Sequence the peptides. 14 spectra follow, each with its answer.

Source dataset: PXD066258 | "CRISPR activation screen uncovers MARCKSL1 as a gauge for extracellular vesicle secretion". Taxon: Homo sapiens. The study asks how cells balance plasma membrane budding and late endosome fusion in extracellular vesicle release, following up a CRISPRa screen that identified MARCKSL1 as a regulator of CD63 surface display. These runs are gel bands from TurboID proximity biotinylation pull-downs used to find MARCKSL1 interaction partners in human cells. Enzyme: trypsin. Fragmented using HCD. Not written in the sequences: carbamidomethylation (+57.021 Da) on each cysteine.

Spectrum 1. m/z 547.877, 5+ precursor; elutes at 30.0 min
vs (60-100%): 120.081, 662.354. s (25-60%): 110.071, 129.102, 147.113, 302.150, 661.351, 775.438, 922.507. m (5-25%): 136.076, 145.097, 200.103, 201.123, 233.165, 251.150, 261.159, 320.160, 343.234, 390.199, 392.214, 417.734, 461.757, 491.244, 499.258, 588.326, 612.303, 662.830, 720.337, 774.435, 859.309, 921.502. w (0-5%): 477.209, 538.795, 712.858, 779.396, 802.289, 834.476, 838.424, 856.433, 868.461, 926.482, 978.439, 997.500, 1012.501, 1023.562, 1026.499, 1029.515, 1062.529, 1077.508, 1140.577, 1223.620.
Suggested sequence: AQDLHLFETLKTDPEAFHQHMVK
Estimated probability: 90%
Interpreted peaks: 110.07: imm H; 120.08: imm F; 129.10: y1-H2O; 147.11: y1; 200.10: b2; 343.23: internal TLK; 390.20: y6 2+; 499.26: y8 2+; 612.30: y10 2+; 720.34: y12 2+; 779.40: y6; 926.48: y7; 997.50: y8; 1029.52: y17 2+; 1223.62: y10

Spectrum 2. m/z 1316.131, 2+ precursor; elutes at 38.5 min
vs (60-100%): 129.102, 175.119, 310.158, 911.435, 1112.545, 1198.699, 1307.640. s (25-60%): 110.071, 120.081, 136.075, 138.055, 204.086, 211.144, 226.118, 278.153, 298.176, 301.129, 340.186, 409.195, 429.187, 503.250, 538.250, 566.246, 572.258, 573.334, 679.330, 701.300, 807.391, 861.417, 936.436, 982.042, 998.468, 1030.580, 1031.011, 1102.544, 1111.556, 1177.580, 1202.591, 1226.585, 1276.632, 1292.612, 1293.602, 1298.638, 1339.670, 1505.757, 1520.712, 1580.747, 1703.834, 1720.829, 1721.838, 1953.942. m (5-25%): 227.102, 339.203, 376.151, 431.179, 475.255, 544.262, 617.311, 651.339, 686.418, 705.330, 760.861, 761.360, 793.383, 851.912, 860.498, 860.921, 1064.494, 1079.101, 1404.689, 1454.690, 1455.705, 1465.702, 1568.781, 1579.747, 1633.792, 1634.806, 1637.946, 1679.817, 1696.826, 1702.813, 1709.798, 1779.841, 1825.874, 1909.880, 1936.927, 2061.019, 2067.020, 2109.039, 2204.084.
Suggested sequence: YHQHLQEQLDLDLSPLEYMMK
Estimated probability: 99%
Interpreted peaks: 110.07: imm H; 129.10: y1-H2O; 136.08: imm Y; 278.15: y2; 298.18: internal LSP; 301.13: b2; 340.19: internal PLE; 409.20: y3; 429.19: b3; 503.25: internal PLEY; 538.25: a4; 566.25: b4; 572.26: y4; 651.34: a5; 679.33: b5; 701.30: y5; 760.86: b12 2+; 761.36: b12 2+ iso1; 807.39: b6; 851.91: b14-H2O 2+; 860.92: b14 2+; 861.42: b14 2+ iso1; 911.44: y7; 936.44: b7; 998.47: y8; 1064.49: b8; 1111.56: y9; 1177.58: b9; 1226.59: y10; 1292.61: b10; 1339.67: y11; 1454.69: y12; 1455.71: y12 iso1; 1520.71: b12; 1633.79: b13; 1634.81: b13 iso1; 1702.81: b14-H2O; 1720.83: b14; 1721.84: b14 iso1

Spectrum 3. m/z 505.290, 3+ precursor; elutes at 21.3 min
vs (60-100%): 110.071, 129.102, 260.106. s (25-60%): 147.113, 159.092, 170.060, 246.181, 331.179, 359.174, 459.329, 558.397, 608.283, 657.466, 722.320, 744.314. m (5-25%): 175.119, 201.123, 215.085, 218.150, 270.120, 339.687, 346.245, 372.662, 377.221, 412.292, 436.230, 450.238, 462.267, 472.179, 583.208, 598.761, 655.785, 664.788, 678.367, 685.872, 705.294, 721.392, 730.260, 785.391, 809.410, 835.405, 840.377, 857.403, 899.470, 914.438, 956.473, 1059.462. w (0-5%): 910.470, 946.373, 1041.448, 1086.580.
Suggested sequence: NKEQEDIVVLKAK
Estimated probability: 99%
Interpreted peaks: 129.10: y1-H2O; 147.11: y1; 201.12: y2-NH3; 218.15: y2; 346.25: y3; 372.66: b6 2+; 412.29: internal VLKA; 459.33: y4; 558.40: y5; 657.47: y6; 744.31: b6; 840.38: b7-NH3; 857.40: b7; 956.47: b8

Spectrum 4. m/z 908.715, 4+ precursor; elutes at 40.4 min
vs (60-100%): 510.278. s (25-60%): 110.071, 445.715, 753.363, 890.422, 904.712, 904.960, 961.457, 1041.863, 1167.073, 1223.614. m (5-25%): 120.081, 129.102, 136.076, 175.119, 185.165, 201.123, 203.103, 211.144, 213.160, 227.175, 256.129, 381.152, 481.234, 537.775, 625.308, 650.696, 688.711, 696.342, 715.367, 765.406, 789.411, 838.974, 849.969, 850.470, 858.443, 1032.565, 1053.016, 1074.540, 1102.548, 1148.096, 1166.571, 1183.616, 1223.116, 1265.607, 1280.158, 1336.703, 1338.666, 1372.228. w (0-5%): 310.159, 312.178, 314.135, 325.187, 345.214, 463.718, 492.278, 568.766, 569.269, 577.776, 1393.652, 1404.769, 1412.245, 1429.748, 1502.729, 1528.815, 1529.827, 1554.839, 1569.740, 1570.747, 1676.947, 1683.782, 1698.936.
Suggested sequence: TTANNDHTVLSLACAGGHLAVVELLLAHGADPTHR
Estimated probability: 99%
Interpreted peaks: 110.07: imm H; 175.12: y1; 185.17: internal VL-CO; 201.12: internal TV; 203.10: b2; 213.16: internal VL; 227.18: internal LL; 256.13: b3-H2O; 312.18: y2; 314.14: internal DPT; 381.15: internal HGAD; 445.72: y8 2+; 481.23: y9 2+; 510.28: y4; 537.78: y10 2+; 568.77: b11-H2O 2+; 569.27: b11-H2O 2+ iso1; 577.78: b11 2+; 625.31: y5; 696.34: y6; 753.36: y7; 765.41: y22 3+; 849.97: y16 2+; 850.47: y16 2+ iso1; 890.42: y8; 961.46: y9; 1074.54: y10; 1166.57: b23 2+; 1167.07: b23 2+ iso1; 1223.12: b24 2+; 1223.61: b24 2+ iso1; 1338.67: b13; 1429.75: y13; 1528.82: y14; 1529.83: y14 iso1; 1569.74: b15; 1570.75: b15 iso1; 1683.78: b17; 1698.94: y16

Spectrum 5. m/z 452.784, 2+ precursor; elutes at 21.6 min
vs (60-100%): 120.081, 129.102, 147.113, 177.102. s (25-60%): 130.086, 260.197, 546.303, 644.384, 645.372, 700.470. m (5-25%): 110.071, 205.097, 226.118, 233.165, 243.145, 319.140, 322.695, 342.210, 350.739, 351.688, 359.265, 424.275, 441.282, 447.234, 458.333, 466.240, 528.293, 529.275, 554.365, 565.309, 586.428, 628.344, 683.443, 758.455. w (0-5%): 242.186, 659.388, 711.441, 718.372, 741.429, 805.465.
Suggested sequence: GFNKVVLK
Estimated probability: 99%
Interpreted peaks: 120.08: imm F; 129.10: y1-H2O; 130.09: y1-NH3; 147.11: y1; 177.10: a2; 205.10: b2; 242.19: y2-H2O; 243.15: internal NK; 260.20: y2; 319.14: b3; 350.74: y6 2+; 359.27: y3; 424.28: y7 2+; 441.28: internal NKVV; 447.23: b4; 458.33: y4; 528.29: b5-H2O; 529.28: b5-NH3; 546.30: b5; 586.43: y5; 628.34: b6-NH3; 645.37: b6; 683.44: y6-NH3; 700.47: y6; 741.43: b7-NH3; 758.46: b7

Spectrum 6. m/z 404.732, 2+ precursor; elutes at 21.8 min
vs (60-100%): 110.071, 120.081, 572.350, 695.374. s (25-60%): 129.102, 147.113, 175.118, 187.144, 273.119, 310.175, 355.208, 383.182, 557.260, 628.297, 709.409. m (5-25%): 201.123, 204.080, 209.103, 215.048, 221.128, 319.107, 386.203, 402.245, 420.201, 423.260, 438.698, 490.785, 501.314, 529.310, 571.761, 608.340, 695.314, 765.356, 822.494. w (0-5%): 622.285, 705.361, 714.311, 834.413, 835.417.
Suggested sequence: ISANLYK
Estimated probability: 95%
Interpreted peaks: 129.10: y1-H2O; 147.11: y1; 201.12: b2; 310.18: y2; 386.20: b4; 423.26: y3; 608.34: y5; 695.37: y6

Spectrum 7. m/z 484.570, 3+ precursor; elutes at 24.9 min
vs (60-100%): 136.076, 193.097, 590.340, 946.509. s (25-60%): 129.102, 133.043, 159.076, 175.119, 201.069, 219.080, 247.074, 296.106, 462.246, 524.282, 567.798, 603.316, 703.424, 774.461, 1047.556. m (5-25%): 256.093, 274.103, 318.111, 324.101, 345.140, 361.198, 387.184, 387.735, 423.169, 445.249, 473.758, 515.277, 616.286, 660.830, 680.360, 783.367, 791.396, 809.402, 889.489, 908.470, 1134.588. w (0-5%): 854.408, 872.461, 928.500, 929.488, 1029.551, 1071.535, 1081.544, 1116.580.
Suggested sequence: MDASTGDAIKTWR
Estimated probability: 99%
Interpreted peaks: 159.08: internal AS; 175.12: y1; 219.08: a2; 247.07: b2; 256.09: internal DAS-H2O; 274.10: internal DAS; 318.11: b3; 345.14: internal TGDA; 361.20: y2; 387.74: y6 2+; 445.25: y7 2+; 462.25: y3; 473.76: y8 2+; 515.28: y9-H2O 2+; 524.28: y9 2+; 567.80: y10 2+; 590.34: y4; 603.32: y11 2+; 660.83: y12 2+; 703.42: y5; 774.46: y6; 872.46: y7-NH3; 889.49: y7; 928.50: y8-H2O; 929.49: y8-NH3; 946.51: y8; 1029.55: y9-H2O; 1047.56: y9; 1116.58: y10-H2O; 1134.59: y10

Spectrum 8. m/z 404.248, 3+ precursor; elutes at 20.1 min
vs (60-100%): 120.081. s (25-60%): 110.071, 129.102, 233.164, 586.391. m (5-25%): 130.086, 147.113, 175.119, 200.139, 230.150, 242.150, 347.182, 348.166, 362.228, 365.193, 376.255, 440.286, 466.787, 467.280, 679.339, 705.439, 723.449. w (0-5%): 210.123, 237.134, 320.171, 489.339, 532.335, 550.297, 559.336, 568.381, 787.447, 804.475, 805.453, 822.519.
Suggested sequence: FIQVHPITKK
Estimated probability: 99%
Interpreted peaks: 110.07: imm H; 120.08: imm F; 129.10: y1-H2O; 130.09: y1-NH3; 147.11: y1; 230.15: internal TK; 233.16: a2; 237.13: internal VH; 242.15: internal IQ; 362.23: y6 2+; 365.19: internal QVH; 376.26: y3; 440.29: internal PITK; 466.79: y8-H2O 2+; 467.28: y8-NH3 2+; 489.34: y4; 532.34: y9 2+; 568.38: y5-H2O; 586.39: y5; 705.44: y6-H2O; 723.45: y6; 822.52: y7

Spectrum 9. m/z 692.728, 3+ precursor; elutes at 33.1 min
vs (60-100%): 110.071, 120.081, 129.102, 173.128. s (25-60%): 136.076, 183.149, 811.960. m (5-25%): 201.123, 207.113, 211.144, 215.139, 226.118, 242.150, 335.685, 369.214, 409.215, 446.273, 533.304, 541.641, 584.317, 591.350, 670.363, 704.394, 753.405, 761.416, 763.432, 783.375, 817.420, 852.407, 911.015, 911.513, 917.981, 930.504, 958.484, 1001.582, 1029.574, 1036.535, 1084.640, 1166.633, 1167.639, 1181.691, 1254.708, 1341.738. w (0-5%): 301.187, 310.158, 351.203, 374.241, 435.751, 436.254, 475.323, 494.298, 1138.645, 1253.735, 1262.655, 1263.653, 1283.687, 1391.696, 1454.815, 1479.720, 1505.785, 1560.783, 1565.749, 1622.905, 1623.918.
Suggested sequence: AALPTPALSPEDKAVLQNLK
Estimated probability: 90%
Interpreted peaks: 129.10: y1-H2O; 374.24: y3; 436.25: b5-H2O; 533.30: b6-H2O; 763.43: y14 2+; 811.96: y15 2+; 911.02: y17 2+; 911.51: y17 2+ iso1; 1254.71: y11; 1341.74: y12; 1454.82: y13; 1622.91: y15; 1623.92: y15 iso1

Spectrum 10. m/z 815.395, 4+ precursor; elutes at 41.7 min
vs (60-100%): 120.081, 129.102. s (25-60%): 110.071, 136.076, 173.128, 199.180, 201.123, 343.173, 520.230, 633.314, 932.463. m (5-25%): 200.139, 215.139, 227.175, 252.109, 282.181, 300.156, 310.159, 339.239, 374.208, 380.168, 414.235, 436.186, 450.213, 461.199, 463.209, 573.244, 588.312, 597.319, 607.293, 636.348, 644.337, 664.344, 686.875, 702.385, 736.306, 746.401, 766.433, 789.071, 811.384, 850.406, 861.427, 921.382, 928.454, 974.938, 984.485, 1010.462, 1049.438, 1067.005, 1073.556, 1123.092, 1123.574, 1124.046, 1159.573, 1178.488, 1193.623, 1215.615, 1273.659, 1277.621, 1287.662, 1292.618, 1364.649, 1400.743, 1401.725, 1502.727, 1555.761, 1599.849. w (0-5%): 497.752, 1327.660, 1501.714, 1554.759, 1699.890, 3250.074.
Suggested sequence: NHQNLLDSLEQYVKGDLLEGANAYHCEK
Estimated probability: 90%
Interpreted peaks: 110.07: imm H; 129.10: y1-H2O; 136.08: imm Y; 252.11: b2; 300.16: internal LEG; 380.17: b3; 414.24: internal KGDL; 436.19: y3; 461.20: y7 2+; 573.24: y4; 607.29: b5; 736.31: y5; 861.43: b15-H2O 2+; 921.38: y7; 984.49: b17 2+; 1049.44: y9; 1178.49: y10; 1292.62: b11; 1554.76: b13; 1555.76: b13 iso1

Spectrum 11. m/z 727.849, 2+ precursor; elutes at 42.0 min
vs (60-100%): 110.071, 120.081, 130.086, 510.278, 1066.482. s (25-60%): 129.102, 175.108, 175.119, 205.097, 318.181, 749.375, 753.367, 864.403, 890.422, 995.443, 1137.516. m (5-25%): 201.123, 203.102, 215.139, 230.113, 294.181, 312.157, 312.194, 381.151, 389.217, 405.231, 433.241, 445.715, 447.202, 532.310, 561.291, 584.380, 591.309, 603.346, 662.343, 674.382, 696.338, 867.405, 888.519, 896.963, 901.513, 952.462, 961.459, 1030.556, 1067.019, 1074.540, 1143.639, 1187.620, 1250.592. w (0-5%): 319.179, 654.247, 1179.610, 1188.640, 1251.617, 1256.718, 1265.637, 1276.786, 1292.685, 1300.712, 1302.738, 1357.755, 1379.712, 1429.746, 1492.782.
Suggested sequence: GFLAAMDSAWMVR
Estimated probability: 99%
Interpreted peaks: 120.08: imm F; 175.12: y1; 205.10: b2; 318.18: b3; 389.22: b4; 405.23: y3; 591.31: y4; 662.34: y5; 749.38: y6; 995.44: y8; 1066.48: y9; 1137.52: y10; 1250.59: y11

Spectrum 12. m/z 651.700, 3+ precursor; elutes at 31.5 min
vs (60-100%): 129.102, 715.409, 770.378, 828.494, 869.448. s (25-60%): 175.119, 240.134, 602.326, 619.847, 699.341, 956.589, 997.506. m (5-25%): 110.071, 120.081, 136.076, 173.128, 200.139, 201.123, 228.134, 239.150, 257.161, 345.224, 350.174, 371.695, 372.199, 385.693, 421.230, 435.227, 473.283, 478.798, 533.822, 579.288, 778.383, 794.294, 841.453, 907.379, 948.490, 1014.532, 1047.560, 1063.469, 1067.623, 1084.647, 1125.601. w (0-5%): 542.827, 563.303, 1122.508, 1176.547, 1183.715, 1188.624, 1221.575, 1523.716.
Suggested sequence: ASGRTPEAVQKLLEQGLR
Estimated probability: 99%
Interpreted peaks: 175.12: y1; 200.14: internal VQ-CO; 228.13: internal VQ; 257.16: internal QK; 345.22: y3; 350.17: b7 2+; 372.20: b4; 385.69: b8 2+; 435.23: b9 2+; 473.28: y4; 478.80: y8 2+; 533.82: y9-H2O 2+; 542.83: y9 2+; 563.30: b11 2+; 602.33: y5; 619.85: b12 2+; 699.34: b7; 715.41: y6; 770.38: b8; 828.49: y7; 841.45: a9; 869.45: b9; 956.59: y8; 997.51: b10; 1067.62: y9-NH3; 1084.65: y9; 1125.60: b11; 1183.72: y10

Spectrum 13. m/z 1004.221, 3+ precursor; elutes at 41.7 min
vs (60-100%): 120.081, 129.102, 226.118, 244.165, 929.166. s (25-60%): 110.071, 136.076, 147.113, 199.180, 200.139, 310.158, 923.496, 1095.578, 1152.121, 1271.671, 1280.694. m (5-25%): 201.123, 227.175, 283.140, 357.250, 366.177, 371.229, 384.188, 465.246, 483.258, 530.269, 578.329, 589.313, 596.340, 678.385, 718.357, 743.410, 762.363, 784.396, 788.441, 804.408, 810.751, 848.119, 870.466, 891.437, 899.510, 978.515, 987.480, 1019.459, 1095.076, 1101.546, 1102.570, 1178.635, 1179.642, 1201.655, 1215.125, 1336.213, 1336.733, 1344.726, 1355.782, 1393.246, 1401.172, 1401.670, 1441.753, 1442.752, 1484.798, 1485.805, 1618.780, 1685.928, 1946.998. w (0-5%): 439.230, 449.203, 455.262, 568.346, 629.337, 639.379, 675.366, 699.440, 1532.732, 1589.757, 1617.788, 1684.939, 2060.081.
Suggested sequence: LLPQGTVIFEDISIEHFEGTVTKVIPK
Estimated probability: 90%
Interpreted peaks: 110.07: imm H; 120.08: imm F; 129.10: y1-H2O; 147.11: y1; 199.18: a2; 227.18: b2; 244.17: y2; 283.14: internal PQG; 357.25: y3; 371.23: internal GTVI; 384.19: internal PQGT; 483.26: internal PQGTV; 596.34: internal PQGTVI; 678.39: y12 2+; 899.51: y16 2+; 1095.08: y19 2+; 1271.67: y23-NH3 2+; 1484.80: y13; 1485.81: y13 iso1; 1684.94: y15; 1685.93: y15 iso1

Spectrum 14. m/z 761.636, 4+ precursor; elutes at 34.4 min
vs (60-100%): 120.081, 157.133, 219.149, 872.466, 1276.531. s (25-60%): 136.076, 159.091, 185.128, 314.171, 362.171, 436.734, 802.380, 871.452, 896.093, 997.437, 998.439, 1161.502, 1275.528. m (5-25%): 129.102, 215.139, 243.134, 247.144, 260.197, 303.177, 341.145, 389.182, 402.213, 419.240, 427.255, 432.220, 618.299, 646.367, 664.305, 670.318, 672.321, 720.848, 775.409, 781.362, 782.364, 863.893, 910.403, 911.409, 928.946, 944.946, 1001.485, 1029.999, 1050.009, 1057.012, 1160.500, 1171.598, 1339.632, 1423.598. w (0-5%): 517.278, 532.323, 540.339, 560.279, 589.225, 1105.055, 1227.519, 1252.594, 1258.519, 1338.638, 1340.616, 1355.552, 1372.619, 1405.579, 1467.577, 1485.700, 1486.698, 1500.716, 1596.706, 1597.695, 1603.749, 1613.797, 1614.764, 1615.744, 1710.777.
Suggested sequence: AVPYQKFEAHPNDLYVEGLPENIPFR
Estimated probability: 90%
Interpreted peaks: 120.08: imm F; 136.08: imm Y; 341.15: internal PEN; 389.18: internal PYQ; 402.21: y3-NH3; 419.24: y3; 436.73: y7 2+; 517.28: internal PYQK; 532.32: y4; 646.37: y5; 775.41: y6; 872.47: y7; 1001.49: b17 2+; 1030.00: b18 2+; 1171.60: b10